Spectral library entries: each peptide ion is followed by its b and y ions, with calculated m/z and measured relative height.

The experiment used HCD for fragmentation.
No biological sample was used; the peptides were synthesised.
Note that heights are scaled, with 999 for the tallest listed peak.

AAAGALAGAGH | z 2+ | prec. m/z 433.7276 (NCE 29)
<peaks>
143.081=949 (b2)
156.077=629 (y1)
213.098=420 (y2)
214.119=210 (b3)
263.143=60 (y6^2)
271.140=360 (b4)
284.135=160 (y3)
298.661=50 (y7^2)
341.157=669 (y4)
342.177=200 (b5)
362.690=50 (y9^2)
398.209=20 (y10^2)
412.194=999 (y5)
455.261=90 (b6)
525.278=609 (y6)
596.315=230 (y7)
653.337=699 (y8)
724.374=649 (y9)
795.411=30 (y10)
</peaks>

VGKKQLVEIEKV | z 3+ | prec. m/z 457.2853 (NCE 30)
<peaks>
118.086=260 (y1)
157.097=90 (b2)
244.658=30 (y4^2)
246.181=370 (y2)
271.176=20 (b5^2)
285.192=20 (b3)
327.719=170 (b6^2)
358.713=30 (y6^2)
375.224=170 (y3)
377.253=220 (b7^2)
441.774=100 (b8^2)
488.308=230 (y4)
498.316=70 (b9^2)
541.346=120 (b5)
543.332=110 (y9^2)
562.837=100 (b10^2)
607.379=80 (y10^2)
617.350=619 (y5)
626.885=160 (b11^2)
635.890=999 (y11^2)
654.430=519 (b6)
716.419=160 (y6)
753.498=90 (b7)
882.541=80 (b8)
957.562=50 (y8)
1085.656=40 (y9)
1124.667=40 (b10)
</peaks>

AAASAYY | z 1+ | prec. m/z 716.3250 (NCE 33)
<peaks>
143.081=534 (b2)
182.081=116 (y1)
214.119=558 (b3)
301.151=999 (b4)
345.145=837 (y2)
372.188=604 (b5)
535.251=139 (b6)
</peaks>

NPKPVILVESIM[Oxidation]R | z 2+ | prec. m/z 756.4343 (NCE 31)
<peaks>
175.119=161 (y1)
212.103=183 (b2)
340.198=269 (b3)
437.251=21 (b4)
522.270=54 (y4)
536.319=32 (b5)
586.839=64 (y10^2)
649.403=43 (b6)
650.886=387 (y11^2)
699.413=64 (y12^2)
750.381=107 (y6)
762.487=21 (b7)
863.466=129 (y7)
976.550=107 (y8)
1075.618=64 (y9)
1172.671=999 (y10)
1300.766=43 (y11)
</peaks>

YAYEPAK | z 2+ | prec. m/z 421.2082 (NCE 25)
<peaks>
147.113=50 (y1)
218.150=20 (y2)
235.108=390 (b2)
304.158=30 (y5^2)
315.203=599 (y3)
398.171=30 (b3)
444.245=90 (y4)
527.214=20 (b4)
607.309=999 (y5)
678.346=689 (y6)
</peaks>